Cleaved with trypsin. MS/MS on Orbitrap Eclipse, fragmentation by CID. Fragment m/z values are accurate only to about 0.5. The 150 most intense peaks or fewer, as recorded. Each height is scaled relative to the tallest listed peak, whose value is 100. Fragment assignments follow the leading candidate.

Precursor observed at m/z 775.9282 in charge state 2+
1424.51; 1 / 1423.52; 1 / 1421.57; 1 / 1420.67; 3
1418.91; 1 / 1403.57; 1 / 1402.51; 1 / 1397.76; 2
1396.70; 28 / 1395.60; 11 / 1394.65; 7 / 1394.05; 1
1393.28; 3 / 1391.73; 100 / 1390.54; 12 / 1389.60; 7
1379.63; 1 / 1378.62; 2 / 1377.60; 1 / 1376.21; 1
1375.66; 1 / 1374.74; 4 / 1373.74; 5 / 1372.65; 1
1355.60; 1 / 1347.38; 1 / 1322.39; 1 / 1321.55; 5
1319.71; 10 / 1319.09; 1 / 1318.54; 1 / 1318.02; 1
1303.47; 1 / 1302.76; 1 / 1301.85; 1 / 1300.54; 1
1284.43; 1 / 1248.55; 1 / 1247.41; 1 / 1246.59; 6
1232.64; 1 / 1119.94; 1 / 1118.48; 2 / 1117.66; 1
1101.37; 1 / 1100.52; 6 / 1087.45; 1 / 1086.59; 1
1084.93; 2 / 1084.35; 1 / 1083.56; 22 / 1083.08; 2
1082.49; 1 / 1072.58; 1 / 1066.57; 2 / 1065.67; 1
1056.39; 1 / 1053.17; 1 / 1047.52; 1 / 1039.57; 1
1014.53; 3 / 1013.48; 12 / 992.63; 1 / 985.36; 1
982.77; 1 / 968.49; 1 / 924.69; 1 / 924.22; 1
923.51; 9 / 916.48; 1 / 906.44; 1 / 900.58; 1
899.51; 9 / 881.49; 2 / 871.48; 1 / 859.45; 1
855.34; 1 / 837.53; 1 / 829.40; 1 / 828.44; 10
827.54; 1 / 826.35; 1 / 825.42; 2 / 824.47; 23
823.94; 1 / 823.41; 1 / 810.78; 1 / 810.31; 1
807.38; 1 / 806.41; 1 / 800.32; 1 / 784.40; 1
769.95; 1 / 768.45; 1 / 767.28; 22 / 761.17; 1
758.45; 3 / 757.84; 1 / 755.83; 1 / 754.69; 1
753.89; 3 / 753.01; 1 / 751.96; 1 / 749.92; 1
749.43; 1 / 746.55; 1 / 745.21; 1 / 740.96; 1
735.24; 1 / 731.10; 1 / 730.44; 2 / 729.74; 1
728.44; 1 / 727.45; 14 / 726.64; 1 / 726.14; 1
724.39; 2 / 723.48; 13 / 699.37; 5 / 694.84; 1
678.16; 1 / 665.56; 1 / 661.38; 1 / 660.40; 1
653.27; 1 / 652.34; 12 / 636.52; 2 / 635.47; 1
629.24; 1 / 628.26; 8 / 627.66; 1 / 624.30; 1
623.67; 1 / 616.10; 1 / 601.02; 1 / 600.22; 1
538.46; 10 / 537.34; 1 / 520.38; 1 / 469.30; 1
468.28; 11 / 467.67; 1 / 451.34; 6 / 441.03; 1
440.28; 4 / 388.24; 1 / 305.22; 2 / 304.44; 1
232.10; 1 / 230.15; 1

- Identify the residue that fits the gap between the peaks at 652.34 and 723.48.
  The gap comes to 71.14. The residue that fits is alanine (A), residue mass 71.04.

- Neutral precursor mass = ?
  That works out to 1549.842 Da: (m/z − 1.00728) × 2.

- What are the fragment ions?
  451.34 y_1 +K[TMTpro], 538.46 y_2 +S, 652.34 y_3 +N, 723.48 y_4 +A, 824.47 y_5 +T, 923.51 y_6 +V, 1083.56 y_7 +C[Carbamidomethyl], 468.28 b_1 +[TMTpro]-Y, 628.26 b_2 +C[Carbamidomethyl], 727.45 b_3 +V, 828.44 b_4 +T, 899.51 b_5 +A, 1013.48 b_6 +N, 1100.52 b_7 +S, 1066.57 y_7-NH3, 881.49 b_5-H2O, 440.28 a_1, 699.37 a_3, 469.30 b_1 13C, 629.24 b_2 13C, 653.27 y_3 13C, 724.39 y_4 13C, 728.44 b_3 13C, 825.42 y_5 13C, 829.40 b_4 13C, 900.58 b_5 13C, 1014.53 b_6 13C, 1101.37 b_7 13C

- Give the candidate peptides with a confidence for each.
  [TMTpro]-YC[Carbamidomethyl]VTANSK[TMTpro]
Confidence: 99%
Could also be: none in contention